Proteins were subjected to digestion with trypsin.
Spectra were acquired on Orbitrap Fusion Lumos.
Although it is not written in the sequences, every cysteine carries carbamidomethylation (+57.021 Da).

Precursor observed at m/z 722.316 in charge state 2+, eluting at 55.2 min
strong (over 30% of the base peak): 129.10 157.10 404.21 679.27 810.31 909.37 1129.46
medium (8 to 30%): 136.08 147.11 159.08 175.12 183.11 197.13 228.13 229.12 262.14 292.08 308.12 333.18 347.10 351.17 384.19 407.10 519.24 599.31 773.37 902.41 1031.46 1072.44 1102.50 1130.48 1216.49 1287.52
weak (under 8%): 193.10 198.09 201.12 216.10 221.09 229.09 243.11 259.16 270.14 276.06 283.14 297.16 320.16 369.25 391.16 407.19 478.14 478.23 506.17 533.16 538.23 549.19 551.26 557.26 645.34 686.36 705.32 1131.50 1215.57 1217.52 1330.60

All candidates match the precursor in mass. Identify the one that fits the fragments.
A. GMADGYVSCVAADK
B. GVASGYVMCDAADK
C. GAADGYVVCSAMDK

B, sequence GVASGYVMCDAADK. Looking at matched b and y ions, we get 4 for A, 14 for B and 3 for C.

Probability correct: 0.99
Matched peaks:
mz,ion
810.31,y7
129.10,a2
909.37,y8
679.27,y6
157.10,b2
404.21,y4
1129.46,y10
136.08,Y immonium
1216.49,y11
1072.44,y9
228.13,b3
147.11,y1
519.24,y5
262.14,y2
347.10,internal CDA
308.12,internal SGY
333.18,y3
1287.52,y12
407.10,internal MCD
159.08,internal AS
292.08,internal MC
478.14,internal MCDA
320.16,internal GYV
216.10,internal ASG
276.06,internal CD
193.10,internal GY-CO
198.09,internal ASG-H2O
407.19,internal SGYV
506.17,internal VMCD
221.09,internal GY
297.16,b4-H2O